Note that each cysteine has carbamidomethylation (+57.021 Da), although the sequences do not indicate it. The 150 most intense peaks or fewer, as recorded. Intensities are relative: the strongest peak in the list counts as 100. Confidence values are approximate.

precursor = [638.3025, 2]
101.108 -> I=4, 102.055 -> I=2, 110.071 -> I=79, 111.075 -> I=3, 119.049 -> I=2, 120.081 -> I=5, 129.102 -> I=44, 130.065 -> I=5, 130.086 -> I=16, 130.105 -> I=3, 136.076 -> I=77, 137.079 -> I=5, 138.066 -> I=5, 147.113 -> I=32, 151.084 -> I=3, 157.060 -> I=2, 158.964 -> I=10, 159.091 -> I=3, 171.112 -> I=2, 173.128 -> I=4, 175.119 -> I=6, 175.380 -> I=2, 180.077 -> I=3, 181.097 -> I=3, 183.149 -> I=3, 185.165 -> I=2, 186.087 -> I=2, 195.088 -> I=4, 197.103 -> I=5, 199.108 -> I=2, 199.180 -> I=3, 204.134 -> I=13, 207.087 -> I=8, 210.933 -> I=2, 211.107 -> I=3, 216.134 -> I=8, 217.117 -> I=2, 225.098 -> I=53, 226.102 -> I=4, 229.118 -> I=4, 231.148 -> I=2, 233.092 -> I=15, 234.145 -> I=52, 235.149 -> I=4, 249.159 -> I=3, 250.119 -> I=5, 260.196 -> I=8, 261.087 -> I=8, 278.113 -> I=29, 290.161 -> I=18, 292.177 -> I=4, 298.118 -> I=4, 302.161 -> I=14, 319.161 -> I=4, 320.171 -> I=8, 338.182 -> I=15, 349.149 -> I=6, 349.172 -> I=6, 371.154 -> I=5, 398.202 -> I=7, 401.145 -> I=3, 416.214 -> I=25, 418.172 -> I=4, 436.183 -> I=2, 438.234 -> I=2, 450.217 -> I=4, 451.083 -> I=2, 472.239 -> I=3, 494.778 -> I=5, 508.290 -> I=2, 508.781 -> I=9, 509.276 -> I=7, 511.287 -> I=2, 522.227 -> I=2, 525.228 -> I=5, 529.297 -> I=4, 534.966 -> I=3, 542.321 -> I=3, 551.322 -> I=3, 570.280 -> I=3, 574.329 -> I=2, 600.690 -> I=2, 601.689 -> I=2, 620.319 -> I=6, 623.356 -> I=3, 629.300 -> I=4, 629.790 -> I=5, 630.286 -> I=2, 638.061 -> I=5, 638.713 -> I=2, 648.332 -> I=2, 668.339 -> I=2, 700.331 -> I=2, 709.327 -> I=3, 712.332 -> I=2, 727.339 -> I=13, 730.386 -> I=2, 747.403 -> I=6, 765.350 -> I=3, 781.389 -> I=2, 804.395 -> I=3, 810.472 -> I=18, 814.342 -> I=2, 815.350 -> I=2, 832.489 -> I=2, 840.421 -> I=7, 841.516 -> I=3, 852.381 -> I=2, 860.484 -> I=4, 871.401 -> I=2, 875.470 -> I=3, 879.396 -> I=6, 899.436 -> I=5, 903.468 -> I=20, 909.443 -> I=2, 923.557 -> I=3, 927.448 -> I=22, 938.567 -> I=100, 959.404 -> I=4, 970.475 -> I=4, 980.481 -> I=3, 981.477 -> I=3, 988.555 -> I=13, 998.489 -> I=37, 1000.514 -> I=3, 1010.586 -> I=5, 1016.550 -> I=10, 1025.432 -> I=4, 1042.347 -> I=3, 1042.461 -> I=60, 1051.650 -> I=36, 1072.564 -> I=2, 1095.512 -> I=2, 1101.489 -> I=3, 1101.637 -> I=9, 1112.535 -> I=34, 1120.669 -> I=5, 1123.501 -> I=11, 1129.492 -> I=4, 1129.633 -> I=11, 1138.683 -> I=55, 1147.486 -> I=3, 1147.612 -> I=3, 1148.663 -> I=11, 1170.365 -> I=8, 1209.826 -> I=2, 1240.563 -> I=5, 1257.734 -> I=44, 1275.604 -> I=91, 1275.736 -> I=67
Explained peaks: y1 147.11; y2 234.15; y3 371.15; y6 727.34; y7 840.42; y8 927.45; y9 998.49; y10 1112.54; b2 278.11; b3 349.15; b4 436.18; b9 1042.46; b10 1129.49; y1-18 129.10; y1-17 130.09; y2-18 216.13; y2-17 217.12; y6-18 709.33; y8-18 909.44; y9-18 980.48; y10-17 1095.51; b2-17 261.09; b4-18 418.17; b9-17 1025.43; a2 250.12; parent-18(2+) 629.30; parent-17(2+) 629.79; parent 1275.60; imm K 101.11; imm Y 136.08; imm W 159.09; y1-18 isotope 130.11; imm Y isotope 137.08; y2 isotope 235.15; parent-17(2+) isotope 630.29; y9-18 isotope 981.48
Best hit: YNASIGWIDSK with a sodium ion in place of a proton (+21.982 Da); the site is not settled
Probability: 90%
Protein: Peptide/opine/nickel ABC uptake transporter, substrate-binding protein (NCAV_0776, A0A2K5AQR5)
Location: 639-649
Protein's organism: Candidatus Nitrosocaldus

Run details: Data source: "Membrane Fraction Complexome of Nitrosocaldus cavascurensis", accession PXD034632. The sample comes from Candidatus Nitrosocaldus cavascurensis. Conditions of this sample: material: cell membrane fraction; medium: freshwater medium with 1 mM ammonium chloride and 1 mM pyruvate; setting: bioreactor batch culture at 68 °C, pH 7.0; extract: n-dodecyl-beta-D-maltoside solubilized membrane proteins, blue-native PAGE gel bands. The proteins underwent trypsin digestion. Instrument: Q Exactive HF. Multiply charged fragments may be listed at their singly charged m/z, since the data were charge-deconvoluted.